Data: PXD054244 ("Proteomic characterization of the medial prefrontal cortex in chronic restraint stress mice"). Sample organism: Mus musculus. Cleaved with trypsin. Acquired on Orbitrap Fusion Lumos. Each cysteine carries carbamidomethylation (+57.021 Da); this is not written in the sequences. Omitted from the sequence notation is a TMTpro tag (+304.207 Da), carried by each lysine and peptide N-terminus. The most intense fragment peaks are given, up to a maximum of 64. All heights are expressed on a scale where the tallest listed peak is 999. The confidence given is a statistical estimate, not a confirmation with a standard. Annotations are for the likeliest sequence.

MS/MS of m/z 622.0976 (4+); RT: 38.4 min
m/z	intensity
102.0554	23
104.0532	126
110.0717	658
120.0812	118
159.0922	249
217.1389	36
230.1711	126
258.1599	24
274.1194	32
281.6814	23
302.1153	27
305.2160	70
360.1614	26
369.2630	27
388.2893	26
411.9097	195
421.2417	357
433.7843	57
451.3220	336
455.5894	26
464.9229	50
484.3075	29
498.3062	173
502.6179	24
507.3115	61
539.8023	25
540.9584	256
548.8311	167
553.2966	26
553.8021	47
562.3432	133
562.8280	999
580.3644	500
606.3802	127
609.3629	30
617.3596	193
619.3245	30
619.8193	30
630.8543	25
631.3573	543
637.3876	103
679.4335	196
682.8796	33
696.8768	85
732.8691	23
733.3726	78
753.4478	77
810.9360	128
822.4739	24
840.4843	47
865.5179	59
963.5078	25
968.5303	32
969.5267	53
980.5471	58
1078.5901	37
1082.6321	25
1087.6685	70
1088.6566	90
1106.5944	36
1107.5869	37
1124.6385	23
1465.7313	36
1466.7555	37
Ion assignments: 562.8280 -> b4²⁺, 110.0717 -> Imm-H, 631.3573 -> b5²⁺, 580.3644 -> y2, 421.2417 -> b5³⁺, 451.3220 -> y1, 540.9584 -> b8³⁺, 159.0922 -> Imm-W, 679.4335 -> y3, 498.3062 -> b3²⁺, 810.9360 -> b8²⁺, 104.0532 -> Imm-M, 696.8768 -> b6²⁺, 305.2160 -> tag ion, 865.5179 -> y4, 980.5471 -> y5, 433.7843 -> b2²⁺, 464.9229 -> b6³⁺, 274.1194 -> internal DW-CO, 369.2630 -> b1²⁺, 302.1153 -> internal DW, 360.1614 -> internal MID, 963.5078 -> y5-NH3, 502.6179 -> b7³⁺, 1124.6385 -> b4, 102.0554 -> Imm-E, 281.6814 -> y2-H2O²⁺
Leading candidate: KEEEHMIDWVEK, 0.99
Share of listed intensity explained: 69%
Taxon: Mus musculus
Observed mass: 2484.361 Da
Stretches of unproven order: none